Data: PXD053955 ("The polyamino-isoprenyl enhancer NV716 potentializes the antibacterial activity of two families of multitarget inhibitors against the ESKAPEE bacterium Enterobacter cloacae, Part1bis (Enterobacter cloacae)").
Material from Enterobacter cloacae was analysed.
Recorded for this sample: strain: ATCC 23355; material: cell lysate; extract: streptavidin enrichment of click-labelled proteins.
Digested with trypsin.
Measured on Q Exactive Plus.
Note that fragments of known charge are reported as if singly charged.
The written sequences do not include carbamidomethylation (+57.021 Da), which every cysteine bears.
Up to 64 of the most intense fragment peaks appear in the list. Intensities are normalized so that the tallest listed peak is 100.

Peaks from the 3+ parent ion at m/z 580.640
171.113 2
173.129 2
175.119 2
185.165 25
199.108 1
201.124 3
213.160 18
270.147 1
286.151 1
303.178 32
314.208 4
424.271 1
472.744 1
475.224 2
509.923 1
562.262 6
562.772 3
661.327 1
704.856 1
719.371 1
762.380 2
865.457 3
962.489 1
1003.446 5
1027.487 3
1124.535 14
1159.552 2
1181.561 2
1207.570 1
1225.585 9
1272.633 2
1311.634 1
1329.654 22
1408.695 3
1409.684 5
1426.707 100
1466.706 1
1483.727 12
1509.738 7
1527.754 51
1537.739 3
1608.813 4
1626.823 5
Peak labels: 175.119 y1, 303.178 y2, 475.224 y4, 562.262 y5, 1003.446 y10, 1159.552 y11, 1272.633 y12, 1329.654 y13, 1426.707 y14, 1527.754 y15, 509.923 y15³⁺, 1626.823 y16, 213.160 b2, 314.208 b3, 719.371 b15²⁺, 286.151 y2-NH3, 1311.634 y13-H2O, 1408.695 y14-H2O, 1409.684 y14-NH3, 704.856 y14-H2O²⁺, 1509.738 y15-H2O, 1608.813 y16-H2O, 185.165 a2, 171.113 int GI, 173.129 int VT-CO, 199.108 int TP, 201.124 int VT, 424.271 int PGIR
Match: LVTPGIRPAGSESGDQR [99%]
PTMs: none
Molecular formula: C72H122N24O26
Calculated monoisotopic mass: 1738.8962 Da
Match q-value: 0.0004
Precursor neutral mass: 1738.898 Da